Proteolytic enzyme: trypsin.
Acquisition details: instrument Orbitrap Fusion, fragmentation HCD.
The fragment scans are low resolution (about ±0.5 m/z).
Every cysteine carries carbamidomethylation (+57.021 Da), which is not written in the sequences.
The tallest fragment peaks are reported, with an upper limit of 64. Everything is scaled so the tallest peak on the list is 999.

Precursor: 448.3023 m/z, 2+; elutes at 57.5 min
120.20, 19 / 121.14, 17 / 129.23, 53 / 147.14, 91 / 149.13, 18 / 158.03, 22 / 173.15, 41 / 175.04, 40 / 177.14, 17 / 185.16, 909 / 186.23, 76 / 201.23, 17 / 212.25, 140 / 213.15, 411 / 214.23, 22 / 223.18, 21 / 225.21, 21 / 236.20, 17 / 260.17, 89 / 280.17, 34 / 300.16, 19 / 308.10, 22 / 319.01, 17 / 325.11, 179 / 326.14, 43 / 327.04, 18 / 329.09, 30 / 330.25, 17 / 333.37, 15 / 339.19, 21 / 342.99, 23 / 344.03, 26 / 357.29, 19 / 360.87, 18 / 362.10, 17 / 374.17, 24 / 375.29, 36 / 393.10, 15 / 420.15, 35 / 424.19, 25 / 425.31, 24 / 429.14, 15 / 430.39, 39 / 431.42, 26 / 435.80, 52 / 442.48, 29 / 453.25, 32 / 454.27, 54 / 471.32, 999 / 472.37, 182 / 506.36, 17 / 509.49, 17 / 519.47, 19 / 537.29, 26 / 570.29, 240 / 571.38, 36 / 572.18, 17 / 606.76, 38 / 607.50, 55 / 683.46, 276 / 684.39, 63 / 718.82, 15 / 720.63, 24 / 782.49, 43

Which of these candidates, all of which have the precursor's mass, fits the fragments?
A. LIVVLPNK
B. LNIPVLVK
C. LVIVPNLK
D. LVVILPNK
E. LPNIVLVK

Choose C, LVIVPNLK. b and y ions matched to peaks: 7 for A, 3 for B, 11 for C, 7 for D and 6 for E.

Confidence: secure
Matched peaks:
  147.14 y1
  185.16 a2
  213.15 b2
  260.17 y2
  374.17 y3
  425.31 b4
  453.25 y4-H2O
  454.27 y4-NH3
  471.32 y4
  472.37 y4 13C
  570.29 y5
  571.38 y5 13C
  683.46 y6
  684.39 y6 13C
  782.49 y7